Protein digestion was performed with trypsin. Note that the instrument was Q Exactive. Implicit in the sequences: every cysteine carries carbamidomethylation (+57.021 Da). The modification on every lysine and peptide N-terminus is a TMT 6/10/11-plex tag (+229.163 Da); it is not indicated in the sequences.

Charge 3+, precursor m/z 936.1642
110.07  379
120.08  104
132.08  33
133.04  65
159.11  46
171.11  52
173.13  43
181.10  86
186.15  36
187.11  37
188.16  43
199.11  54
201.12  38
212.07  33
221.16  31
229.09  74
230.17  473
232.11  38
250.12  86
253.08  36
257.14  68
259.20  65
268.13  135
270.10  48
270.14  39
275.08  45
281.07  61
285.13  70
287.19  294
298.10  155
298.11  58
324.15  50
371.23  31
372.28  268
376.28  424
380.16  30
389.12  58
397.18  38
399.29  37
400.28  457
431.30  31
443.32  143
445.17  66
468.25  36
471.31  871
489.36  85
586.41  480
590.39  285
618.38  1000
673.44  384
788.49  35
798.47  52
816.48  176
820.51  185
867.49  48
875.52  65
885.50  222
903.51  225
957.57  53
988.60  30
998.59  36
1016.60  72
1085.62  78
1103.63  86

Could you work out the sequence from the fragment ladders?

Converting the precursor at m/z 936.1642 (3+) to neutral mass gives 2805.471 Da.

y series, reading in from the C-terminus, initial value water plus a proton (19.018):
y1 376.28: +357.26 = K(+229.16)
y2 489.36: +113.08 = L/I
y3 586.41: +97.05 = P
y4 673.44: +87.03 = S
y5 820.51: +147.07 = F
y6 957.57: +137.06 = H
Intact peptide (MH+) less the final y ion: 1848.91 = an open gap

The b-ion series, read from the N-terminus, with a start of 1.007 (one proton):
b1 287.19: +286.18 = G with the terminal +229.16
b2 400.28: +113.09 = L/I
b3 471.31: +71.03 = A
b4 618.38: +147.07 = F
b6 816.48: +198.10 = a gap consistent with P + T
b7 903.51: +87.03 = S
b8 1016.60: +113.09 = L/I
b9 1103.63: +87.03 = S

Given the precursor mass, the b ion at 1103.63 and the y ion at 957.57 break bonds that are 746.29 apart: an open gap

What the steps support is GLAF[gap 198.10]SLS[gap 746.29]HFSPLK; they leave the rest open. Any L could be I.

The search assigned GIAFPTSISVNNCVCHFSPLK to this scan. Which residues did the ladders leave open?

198.10: PT, 198.100 by calculation
746.29: VNNC(cam)VC(cam), 746.284 by calculation
Whole peptide: calculated 2805.471 Da, measured 2805.471.

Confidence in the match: 99%
Assignments: 110.07 is Imm-H, 120.08 is Imm-F, 133.04 is Imm-C(cam), 159.11 is internal-SV-CO, 171.11 is internal-PT-CO, 173.13 is internal-SI-CO, 181.10 is internal-PT-H2O, 187.11 is internal-SV, 199.11 is internal-PT, 201.12 is internal-SI, 229.09 is internal-NN, 230.17 is tag ion, 257.14 is internal-HF-CO, 259.20 is a(1), 270.10 is internal-CH-CO, 275.08 is internal-NC, 285.13 is internal-HF, 287.19 is b(1), 298.10 is internal-CH, 372.28 is a(2), 376.28 is y(1), 389.12 is internal-NNC, 400.28 is b(2), 443.32 is a(3), 445.17 is internal-CHF, 471.31 is b(3), 489.36 is y(2), 586.41 is y(3), 590.39 is a(4), 618.38 is b(4), 673.44 is y(4), 788.49 is a(6), 798.47 is b(6)-H2O, 816.48 is b(6), 820.51 is y(5), 875.52 is a(7), 885.50 is b(7)-H2O, 903.51 is b(7), 957.57 is y(6), 988.60 is a(8), 998.59 is b(8)-H2O, 1016.60 is b(8), 1085.62 is b(9)-H2O, 1103.63 is b(9)